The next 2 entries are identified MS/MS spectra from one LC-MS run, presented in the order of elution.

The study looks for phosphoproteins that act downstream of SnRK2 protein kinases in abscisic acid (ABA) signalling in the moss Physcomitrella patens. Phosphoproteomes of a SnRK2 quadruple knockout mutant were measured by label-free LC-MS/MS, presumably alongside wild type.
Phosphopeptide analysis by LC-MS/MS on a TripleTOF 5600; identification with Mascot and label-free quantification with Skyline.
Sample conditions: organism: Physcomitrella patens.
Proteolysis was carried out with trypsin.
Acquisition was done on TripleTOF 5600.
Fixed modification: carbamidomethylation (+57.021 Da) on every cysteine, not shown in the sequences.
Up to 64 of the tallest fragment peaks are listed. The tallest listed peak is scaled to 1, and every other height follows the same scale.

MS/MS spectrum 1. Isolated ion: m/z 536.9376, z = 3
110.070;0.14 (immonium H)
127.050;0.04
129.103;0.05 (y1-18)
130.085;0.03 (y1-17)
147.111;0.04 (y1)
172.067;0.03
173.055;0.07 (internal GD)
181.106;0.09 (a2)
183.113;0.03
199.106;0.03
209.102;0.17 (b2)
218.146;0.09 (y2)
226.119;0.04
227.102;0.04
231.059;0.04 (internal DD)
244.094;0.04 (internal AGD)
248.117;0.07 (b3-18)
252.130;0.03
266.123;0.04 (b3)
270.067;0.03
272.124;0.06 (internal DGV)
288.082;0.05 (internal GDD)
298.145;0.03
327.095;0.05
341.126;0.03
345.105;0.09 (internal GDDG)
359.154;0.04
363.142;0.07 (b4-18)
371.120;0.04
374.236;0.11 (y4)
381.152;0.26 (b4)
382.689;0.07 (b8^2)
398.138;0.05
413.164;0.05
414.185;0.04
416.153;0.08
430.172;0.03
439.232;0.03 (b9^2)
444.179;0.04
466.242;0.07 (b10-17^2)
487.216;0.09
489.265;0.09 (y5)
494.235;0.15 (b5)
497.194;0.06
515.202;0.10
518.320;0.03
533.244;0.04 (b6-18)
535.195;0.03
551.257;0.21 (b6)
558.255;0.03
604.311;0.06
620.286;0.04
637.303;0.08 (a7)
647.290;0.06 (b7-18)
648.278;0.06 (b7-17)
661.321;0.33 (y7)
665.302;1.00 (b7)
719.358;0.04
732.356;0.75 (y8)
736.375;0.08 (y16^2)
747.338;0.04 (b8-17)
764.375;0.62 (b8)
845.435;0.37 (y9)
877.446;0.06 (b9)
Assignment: HAGDLGNVIAGDDGVAK
Reliability: 99%
PTMs: none
Residues whose order the peaks leave open: G11-D12, G14-V15

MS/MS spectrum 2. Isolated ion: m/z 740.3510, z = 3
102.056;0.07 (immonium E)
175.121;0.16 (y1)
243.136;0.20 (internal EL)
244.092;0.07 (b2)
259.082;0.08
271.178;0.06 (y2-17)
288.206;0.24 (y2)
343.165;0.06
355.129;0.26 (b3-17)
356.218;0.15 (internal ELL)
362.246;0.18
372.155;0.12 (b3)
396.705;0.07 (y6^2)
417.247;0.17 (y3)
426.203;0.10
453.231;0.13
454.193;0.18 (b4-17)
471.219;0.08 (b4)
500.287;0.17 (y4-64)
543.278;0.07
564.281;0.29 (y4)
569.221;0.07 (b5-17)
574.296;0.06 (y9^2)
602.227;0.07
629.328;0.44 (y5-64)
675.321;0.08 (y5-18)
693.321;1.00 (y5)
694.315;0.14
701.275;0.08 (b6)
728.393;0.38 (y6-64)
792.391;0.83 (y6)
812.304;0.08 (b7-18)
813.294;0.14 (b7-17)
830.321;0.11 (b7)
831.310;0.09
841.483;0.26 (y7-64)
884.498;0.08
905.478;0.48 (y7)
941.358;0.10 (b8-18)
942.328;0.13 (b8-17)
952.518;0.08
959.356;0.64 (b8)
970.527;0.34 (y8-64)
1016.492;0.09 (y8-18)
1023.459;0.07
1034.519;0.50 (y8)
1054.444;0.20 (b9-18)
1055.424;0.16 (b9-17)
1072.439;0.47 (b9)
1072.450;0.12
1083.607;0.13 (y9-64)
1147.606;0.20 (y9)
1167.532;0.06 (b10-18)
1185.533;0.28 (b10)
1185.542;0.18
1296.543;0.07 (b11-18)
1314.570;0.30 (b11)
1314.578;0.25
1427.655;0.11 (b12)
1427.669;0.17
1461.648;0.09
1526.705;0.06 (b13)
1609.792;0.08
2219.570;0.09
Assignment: QDQVDDEELLELVEM(ox)EIR
Reliability: 99%
PTMs: oxidation on M15
Residues whose order the peaks leave open: Q1-D2